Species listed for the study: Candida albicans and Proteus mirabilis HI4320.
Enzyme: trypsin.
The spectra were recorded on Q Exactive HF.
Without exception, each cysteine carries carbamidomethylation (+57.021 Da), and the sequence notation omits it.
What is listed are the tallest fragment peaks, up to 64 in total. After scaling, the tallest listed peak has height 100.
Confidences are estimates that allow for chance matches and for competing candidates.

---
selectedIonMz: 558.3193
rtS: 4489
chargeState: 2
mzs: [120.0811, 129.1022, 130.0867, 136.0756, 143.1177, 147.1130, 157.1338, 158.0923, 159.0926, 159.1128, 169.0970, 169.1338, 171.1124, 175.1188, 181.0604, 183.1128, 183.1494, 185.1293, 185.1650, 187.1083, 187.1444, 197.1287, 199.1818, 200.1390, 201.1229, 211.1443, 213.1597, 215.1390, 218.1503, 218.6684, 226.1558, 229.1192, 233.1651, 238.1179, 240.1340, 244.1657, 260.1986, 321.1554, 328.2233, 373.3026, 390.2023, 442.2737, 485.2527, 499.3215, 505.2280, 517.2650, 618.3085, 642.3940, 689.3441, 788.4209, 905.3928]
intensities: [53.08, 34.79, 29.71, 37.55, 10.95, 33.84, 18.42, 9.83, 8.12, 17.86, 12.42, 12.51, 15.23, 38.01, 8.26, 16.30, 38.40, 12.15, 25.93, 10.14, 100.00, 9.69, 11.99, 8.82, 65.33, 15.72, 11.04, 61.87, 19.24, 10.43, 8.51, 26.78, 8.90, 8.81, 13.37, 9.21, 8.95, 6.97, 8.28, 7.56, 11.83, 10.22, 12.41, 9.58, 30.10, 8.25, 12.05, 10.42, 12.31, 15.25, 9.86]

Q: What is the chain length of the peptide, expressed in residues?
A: It has 11 residues.

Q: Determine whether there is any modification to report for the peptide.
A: Yes - deamidation on N7.

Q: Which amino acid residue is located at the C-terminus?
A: That is lysine (K).

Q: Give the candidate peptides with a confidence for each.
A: TLLVALN[Deamidated]GDAK, probability 0.98

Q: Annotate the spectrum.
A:
y1-18 129.10
y1-17 130.09
int VA-28 143.12
y1 147.11
int AL-28 157.13
int VA 171.11
int AL 185.13
int LV-28 185.17
a2 187.14
b2-18 197.13
y2-18 200.14
y2-17 201.12
int LV 213.16
b2 215.14
y2 218.15
int LN[Deamidated] 229.12
b3 328.22
y4 390.20
y5 505.23
y6 618.31
y7 689.34
y8 788.42

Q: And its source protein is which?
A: Cys-tRNA(Pro)/Cys-tRNA(Cys) deacylase (PMI2176, B4F1P4, Proteus mirabilis), residues 47 to 57.

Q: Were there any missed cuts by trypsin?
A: The peptide contains none.